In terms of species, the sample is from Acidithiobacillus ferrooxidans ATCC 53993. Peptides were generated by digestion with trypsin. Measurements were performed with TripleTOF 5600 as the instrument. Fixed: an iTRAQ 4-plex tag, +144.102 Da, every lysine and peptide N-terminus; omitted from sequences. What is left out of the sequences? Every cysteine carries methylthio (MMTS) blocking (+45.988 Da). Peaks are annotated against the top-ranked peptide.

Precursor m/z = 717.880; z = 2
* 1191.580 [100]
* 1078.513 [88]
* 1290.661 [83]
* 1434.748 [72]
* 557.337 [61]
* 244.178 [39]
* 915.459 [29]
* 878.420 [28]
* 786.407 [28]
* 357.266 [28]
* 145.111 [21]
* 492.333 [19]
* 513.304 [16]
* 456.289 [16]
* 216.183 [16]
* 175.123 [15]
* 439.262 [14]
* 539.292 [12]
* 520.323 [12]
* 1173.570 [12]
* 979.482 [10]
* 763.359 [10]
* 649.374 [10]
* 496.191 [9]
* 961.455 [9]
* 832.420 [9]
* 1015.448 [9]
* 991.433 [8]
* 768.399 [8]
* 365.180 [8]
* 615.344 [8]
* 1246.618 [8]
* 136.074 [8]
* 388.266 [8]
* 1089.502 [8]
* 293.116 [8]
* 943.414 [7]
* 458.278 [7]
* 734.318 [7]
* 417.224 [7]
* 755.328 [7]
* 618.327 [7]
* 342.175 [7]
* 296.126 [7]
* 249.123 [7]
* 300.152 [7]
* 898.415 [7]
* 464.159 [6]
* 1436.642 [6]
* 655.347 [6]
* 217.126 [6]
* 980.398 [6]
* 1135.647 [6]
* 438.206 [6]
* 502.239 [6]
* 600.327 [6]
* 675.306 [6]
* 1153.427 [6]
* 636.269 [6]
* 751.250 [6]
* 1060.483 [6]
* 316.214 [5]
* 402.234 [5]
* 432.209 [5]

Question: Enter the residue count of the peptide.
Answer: 11 amino acid residues.

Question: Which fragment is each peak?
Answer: y4 456.289, y5 +T 557.337, y7 +ND 786.407, y8 +E 915.459, y9 +Y 1078.513, y10 +L 1191.580, b1 +V 244.178, b2 +L 357.266, b3 +Y 520.323, b4 +E 649.374, b6 +ND 878.420, b7 +T 979.482, y4-NH3 439.262, y6-NH3 655.347, y7-H2O 768.399, y8-NH3 898.415, y10-H2O 1173.570, a1 216.183, a3 492.333, imm(Y) 136.074

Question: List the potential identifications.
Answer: VLYENDTPLAR
Confidence in the match: 99%
Alternative assignments: none in contention

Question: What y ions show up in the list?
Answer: y4, y5, y7, y8, y9 and y10.